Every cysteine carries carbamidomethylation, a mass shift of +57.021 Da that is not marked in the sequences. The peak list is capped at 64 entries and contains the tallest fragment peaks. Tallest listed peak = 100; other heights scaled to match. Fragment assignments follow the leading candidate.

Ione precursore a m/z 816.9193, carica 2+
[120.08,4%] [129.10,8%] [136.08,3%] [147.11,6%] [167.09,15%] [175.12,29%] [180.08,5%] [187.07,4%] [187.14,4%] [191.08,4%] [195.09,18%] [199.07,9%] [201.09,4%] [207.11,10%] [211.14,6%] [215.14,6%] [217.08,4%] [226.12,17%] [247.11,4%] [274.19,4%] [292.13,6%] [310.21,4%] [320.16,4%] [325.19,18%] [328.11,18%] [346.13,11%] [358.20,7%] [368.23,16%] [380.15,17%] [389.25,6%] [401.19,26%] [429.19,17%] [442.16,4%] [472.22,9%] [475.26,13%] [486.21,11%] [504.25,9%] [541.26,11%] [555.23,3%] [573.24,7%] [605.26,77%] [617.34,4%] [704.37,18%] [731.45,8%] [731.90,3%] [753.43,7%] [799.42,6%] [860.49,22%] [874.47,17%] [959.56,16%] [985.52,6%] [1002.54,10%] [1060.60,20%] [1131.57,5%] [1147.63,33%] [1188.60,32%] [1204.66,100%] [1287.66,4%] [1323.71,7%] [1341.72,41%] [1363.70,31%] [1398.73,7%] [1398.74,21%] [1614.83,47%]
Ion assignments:
mz,ion
175.12,y1 +R
389.25,y3 +TL
731.45,y6 +QTL
860.49,y7 +E
959.56,y8 +V
1060.60,y9 +T
1147.63,y10 +S
1204.66,y11 +G
1341.72,y12 +H
1398.74,y13 +G
292.13,b3 +SFG
429.19,b4 +H
486.21,b5 +G
573.24,b6 +S
1323.71,y12-H2O
555.23,b6-H2O
207.11,a2
401.19,a4
120.08,imm F
Assignment: SFGHGSTVEQTLTLR
Posterior probability: 0.99
Calculated mass: 1631.8267 Da
Precursor error: -1.6 ppm
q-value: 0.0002
Precursor neutral mass: 1631.824 Da
Residues the ladder does not order: S1-F2, Q10-L12, T13-L14

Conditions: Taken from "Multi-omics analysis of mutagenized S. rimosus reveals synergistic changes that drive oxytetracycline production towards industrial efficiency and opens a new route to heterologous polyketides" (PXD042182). The specimen is from Streptomyces rimosus subsp. rimosus. The sample: material: cells. Enzyme used for proteolysis: trypsin. Analysis was carried out on Q Exactive HF. Note that fragments of known charge are reported as if singly charged.